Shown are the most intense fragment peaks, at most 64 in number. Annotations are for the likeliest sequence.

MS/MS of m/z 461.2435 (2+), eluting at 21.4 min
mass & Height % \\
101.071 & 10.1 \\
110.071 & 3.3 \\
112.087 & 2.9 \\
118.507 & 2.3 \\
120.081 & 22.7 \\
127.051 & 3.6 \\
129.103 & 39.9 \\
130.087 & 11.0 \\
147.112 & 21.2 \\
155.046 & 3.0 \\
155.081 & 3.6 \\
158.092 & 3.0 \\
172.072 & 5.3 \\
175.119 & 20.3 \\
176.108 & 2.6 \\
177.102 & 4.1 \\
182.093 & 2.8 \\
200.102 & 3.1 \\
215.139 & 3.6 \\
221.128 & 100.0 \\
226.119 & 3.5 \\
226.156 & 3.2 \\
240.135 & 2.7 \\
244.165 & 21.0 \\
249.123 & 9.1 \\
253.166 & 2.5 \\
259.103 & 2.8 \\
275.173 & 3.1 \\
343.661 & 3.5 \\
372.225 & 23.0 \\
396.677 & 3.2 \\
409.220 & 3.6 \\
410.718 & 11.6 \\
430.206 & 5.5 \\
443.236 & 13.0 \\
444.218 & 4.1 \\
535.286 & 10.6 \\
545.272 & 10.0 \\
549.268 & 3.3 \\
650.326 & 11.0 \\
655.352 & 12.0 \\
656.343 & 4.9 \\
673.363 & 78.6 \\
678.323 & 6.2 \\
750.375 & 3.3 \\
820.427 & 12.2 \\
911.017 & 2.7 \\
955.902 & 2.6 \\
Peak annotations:
112.087: imm. R-NH3
120.081: imm. F
129.103: y1-H2O
130.087: y1-NH3
147.112: y1
221.128: a2
226.156: y2-H2O
244.165: y2
249.123: b2
410.718: y7 2+
430.206: GSRE internal
549.268: b5
650.326: a6
655.352: y6-H2O
656.343: y6-NH3
673.363: y6
678.323: b6
820.427: y7
Top hit: TFGSREPK
Reliability: near certain, 99%
Molecular formula: C40H64N12O13; Calculated monoisotopic mass: 920.4716 Da; Precursor mass error: +0.9 ppm; Share of listed intensity explained: 69%; Backbone bonds with an ion: 5 of 7; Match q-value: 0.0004; Taxon: Homo sapiens; Residues the ladder does not order: G3-R5

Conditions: The sample under study is from Homo sapiens. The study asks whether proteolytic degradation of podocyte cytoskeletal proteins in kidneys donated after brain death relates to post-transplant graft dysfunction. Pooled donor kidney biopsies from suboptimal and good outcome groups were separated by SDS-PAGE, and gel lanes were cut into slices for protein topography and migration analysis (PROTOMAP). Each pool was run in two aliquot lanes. Conditions of this sample: run type: fraction series; material: kidney cortex biopsy, pooled; fraction: gel slice 05. Peptides were produced with trypsin as the protease. Measured on Q Exactive HF.